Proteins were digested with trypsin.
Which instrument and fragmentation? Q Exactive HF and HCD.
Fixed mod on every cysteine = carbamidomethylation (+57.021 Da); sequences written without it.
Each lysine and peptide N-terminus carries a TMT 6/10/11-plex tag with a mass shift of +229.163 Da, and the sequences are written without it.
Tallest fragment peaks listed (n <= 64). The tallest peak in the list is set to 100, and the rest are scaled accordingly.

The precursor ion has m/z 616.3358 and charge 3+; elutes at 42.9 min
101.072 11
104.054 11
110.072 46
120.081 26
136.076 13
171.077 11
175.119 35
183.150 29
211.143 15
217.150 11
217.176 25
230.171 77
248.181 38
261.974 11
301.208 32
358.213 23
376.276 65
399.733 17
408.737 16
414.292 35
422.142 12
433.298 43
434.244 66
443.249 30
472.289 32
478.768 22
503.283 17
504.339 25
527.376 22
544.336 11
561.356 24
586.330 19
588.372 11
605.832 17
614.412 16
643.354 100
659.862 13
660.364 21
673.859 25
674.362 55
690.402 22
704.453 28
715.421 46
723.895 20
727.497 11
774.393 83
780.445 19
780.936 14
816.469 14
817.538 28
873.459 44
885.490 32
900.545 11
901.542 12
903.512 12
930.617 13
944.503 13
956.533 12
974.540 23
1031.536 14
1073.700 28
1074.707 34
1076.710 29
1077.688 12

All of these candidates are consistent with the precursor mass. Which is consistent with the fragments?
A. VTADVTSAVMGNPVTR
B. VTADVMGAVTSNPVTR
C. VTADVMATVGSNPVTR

Candidate A.

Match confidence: 99%
Peak assignments: M immonium (104.054), y1 (175.119), intact tag (230.171), y3-NH3 (358.213), y4 (472.289), y5 (586.330), y6 (643.354), b5 (715.421), y7 (774.393), b6 (816.469), y8 (873.459), b7-H2O (885.490), b7 (903.512), y9 (944.503), b8-H2O (956.533), b8 (974.540), y10 (1031.536)